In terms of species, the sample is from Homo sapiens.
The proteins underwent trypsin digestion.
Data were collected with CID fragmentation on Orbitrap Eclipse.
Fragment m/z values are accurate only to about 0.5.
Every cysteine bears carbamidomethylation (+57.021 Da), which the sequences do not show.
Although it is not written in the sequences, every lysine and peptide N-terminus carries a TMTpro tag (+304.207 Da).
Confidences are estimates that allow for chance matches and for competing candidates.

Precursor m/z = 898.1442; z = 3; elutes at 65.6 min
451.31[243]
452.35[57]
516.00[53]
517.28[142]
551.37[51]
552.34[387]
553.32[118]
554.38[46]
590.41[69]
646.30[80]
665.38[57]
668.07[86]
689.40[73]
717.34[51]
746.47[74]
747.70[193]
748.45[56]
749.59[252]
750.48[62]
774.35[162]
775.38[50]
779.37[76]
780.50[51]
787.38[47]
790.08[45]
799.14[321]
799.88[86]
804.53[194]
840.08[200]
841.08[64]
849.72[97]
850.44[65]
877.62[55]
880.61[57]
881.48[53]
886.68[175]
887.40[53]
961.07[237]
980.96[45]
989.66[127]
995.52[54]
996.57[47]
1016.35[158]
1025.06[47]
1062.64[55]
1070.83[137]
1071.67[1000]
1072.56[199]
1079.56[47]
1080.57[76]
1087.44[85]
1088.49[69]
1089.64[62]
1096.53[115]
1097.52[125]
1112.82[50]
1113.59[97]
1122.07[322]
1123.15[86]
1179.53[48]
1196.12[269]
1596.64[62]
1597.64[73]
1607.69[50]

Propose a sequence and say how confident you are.
LVAAQDSETDYVTTDNLTK
Confidence in the match: very high, 99%

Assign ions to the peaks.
{"y1": 451.31, "y1 isotope": 452.35, "b2": 517.28, "y2": 552.34, "y2 isotope": 553.32, "y3": 665.38, "b10++": 668.07, "b11++": 749.59, "b5": 787.38, "b12-H2O++": 790.08, "b12++": 799.14, "b13++": 849.72, "b7": 989.66, "y6": 995.52, "b17++": 1070.83, "y7": 1096.53, "b12": 1596.64, "b12 isotope": 1597.64}

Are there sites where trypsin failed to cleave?
No missed cleavages.

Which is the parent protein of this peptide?
Reticulon-4 (RTN4, Q9NQC3), residues 519 to 537.

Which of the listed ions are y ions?
y1, y2, y3, y6 and y7.